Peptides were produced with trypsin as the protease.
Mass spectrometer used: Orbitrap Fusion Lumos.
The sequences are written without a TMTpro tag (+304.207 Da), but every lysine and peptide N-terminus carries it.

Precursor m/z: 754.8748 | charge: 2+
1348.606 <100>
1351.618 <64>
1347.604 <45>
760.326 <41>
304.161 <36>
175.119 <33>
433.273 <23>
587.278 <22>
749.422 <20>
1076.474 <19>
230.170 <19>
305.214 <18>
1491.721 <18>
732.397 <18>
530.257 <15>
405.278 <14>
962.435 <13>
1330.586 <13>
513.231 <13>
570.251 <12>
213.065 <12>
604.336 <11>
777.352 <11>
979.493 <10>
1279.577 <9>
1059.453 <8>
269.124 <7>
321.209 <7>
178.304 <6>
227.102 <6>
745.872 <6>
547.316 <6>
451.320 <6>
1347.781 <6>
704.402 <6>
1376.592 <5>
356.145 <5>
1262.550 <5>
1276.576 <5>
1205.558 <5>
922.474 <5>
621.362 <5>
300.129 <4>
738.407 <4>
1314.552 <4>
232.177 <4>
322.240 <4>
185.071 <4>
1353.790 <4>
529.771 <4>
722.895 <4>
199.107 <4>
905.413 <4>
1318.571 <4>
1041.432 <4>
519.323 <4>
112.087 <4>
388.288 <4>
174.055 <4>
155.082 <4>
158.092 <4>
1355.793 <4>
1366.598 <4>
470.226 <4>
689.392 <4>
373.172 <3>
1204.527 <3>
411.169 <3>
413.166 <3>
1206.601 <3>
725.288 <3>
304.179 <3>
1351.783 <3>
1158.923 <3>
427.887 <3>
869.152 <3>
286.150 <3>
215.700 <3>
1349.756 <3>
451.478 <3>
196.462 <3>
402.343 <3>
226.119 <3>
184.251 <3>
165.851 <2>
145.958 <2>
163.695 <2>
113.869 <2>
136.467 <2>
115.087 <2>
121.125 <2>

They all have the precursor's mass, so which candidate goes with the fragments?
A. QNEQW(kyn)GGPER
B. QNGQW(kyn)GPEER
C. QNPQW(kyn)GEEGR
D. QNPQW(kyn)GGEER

B, namely QNGQW(kyn)GPEER. The number of matched b and y ions is 6 for A, 14 for B, 5 for C and 6 for D.

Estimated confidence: 90%
Peak assignments: 112.087 -> immonium R-NH3; 158.092 -> y_1-NH3; 175.119 -> y_1; 286.150 -> y_2-H2O; 300.129 -> internal NGQ; 304.161 -> y_2; 305.214 -> cleaved tag; 356.145 -> internal PEE; 405.278 -> a_1; 413.166 -> internal GPEE; 433.273 -> b_1; 513.231 -> y_4-NH3; 519.323 -> a_2; 530.257 -> y_4; 547.316 -> b_2; 570.251 -> y_5-NH3; 587.278 -> y_5; 604.336 -> b_3; 704.402 -> a_4; 732.397 -> b_4; 745.872 -> parent-H2O++; 760.326 -> y_6-NH3; 777.352 -> y_6; 905.413 -> y_7; 922.474 -> b_5; 962.435 -> y_8; 979.493 -> b_6; 1059.453 -> y_9-NH3; 1076.474 -> y_9